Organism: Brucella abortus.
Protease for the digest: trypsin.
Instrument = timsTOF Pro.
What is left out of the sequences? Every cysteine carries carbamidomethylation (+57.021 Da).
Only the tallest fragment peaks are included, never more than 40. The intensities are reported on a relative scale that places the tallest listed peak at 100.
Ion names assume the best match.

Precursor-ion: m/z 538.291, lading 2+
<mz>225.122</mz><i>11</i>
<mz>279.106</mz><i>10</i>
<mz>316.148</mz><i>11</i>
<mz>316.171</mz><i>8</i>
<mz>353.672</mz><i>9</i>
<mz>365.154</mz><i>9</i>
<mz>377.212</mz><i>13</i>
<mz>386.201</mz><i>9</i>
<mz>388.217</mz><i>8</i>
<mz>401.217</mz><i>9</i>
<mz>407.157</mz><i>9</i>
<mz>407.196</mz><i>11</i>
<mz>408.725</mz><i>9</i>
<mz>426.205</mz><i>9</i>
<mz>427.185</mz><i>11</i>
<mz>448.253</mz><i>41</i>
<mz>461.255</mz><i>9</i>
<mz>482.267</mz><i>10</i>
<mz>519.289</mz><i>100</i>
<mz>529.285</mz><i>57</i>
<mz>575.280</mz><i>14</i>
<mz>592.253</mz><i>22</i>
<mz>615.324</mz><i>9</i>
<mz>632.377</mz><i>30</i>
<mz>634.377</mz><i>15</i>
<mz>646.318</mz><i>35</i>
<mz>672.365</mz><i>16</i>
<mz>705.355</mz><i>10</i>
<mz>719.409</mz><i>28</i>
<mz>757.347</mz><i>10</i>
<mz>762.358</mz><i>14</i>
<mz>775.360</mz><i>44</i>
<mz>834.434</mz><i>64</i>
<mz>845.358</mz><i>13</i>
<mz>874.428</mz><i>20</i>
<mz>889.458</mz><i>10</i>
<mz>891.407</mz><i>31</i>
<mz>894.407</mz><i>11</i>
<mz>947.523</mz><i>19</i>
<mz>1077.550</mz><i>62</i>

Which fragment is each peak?
m/z 377.212: y3 +TTR
m/z 448.253: y4 +A
m/z 519.289: y5 +A
m/z 632.377: y6 +L
m/z 719.409: y7 +S
m/z 834.434: y8 +D
m/z 947.523: y9 +I
m/z 225.122: b2-17
m/z 426.205: b4-18
m/z 427.185: b4-17
m/z 529.285: precursor-18(2+)

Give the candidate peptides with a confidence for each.
QIDSLAATTR (very strong)